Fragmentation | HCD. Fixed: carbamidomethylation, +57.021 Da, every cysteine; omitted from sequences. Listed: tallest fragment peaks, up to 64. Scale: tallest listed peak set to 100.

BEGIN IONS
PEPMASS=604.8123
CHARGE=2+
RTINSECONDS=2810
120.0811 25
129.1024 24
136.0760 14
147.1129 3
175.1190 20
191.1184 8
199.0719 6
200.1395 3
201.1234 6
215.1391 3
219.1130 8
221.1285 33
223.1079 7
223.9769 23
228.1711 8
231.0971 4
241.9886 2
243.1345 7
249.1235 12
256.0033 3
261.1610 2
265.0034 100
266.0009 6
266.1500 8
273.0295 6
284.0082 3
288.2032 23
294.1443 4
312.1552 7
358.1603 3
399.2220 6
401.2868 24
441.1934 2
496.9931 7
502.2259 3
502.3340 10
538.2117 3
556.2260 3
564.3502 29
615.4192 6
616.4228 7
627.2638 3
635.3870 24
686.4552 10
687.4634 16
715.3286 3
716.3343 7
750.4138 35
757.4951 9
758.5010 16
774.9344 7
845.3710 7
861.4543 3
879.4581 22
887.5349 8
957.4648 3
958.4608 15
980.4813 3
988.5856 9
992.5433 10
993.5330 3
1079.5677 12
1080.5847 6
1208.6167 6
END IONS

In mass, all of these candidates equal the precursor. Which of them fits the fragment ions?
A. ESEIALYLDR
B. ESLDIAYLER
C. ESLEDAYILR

Option C. Matched b and y ions by option: 4 for A, 4 for B and 9 for C.

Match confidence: 99%
Explained peaks: 136.0760: imm. Y | 175.1190: y1+ | 199.0719: b2-H2O+ | 288.2032: y2+ | 312.1552: b3-H2O+ | 358.1603: internal LED | 401.2868: y3+ | 441.1934: b4-H2O+ | 556.2260: b5-H2O+ | 564.3502: y4+ | 627.2638: b6-H2O+ | 635.3870: y5+ | 750.4138: y6+ | 861.4543: y7-H2O+ | 879.4581: y7+ | 992.5433: y8+ | 1079.5677: y9+ | 1208.6167: precursor+